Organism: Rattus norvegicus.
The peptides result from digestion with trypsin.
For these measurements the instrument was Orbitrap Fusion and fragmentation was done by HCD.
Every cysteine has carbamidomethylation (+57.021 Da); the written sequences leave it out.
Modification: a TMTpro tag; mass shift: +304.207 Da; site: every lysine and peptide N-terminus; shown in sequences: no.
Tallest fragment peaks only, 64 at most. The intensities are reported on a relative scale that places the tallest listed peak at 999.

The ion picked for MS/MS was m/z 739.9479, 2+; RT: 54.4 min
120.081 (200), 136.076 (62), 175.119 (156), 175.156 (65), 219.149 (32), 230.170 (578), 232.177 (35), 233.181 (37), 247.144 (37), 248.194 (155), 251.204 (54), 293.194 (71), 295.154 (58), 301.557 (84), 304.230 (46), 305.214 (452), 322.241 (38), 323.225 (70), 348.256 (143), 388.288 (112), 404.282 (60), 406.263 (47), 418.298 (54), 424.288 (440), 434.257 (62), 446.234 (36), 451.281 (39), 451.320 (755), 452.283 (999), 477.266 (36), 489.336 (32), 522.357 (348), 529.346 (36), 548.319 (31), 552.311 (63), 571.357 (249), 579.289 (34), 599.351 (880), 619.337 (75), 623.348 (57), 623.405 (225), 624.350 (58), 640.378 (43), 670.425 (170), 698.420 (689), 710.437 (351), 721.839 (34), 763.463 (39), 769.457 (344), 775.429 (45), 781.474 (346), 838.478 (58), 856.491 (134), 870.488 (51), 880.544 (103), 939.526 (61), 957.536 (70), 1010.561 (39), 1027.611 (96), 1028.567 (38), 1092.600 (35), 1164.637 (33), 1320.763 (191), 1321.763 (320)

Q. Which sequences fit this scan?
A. FFVASTAK
Confidence: very strong

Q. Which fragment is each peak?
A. 120.081 (imm. F) | 219.149 (int. FV-CO) | 247.144 (int. FV) | 305.214 (intact tag) | 424.288 (a1) | 451.320 (y1) | 452.283 (b1) | 522.357 (y2) | 571.357 (a2) | 599.351 (b2) | 623.405 (y3) | 670.425 (a3) | 698.420 (b3) | 710.437 (y4) | 763.463 (y5-H2O) | 769.457 (b4) | 781.474 (y5) | 838.478 (b5-H2O) | 856.491 (b5) | 880.544 (y6) | 939.526 (b6-H2O) | 957.536 (b6) | 1010.561 (b7-H2O) | 1027.611 (y7) | 1028.567 (b7)

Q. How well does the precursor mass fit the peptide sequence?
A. Referenced to the computed m/z of 739.9468, the error is +1.5 ppm.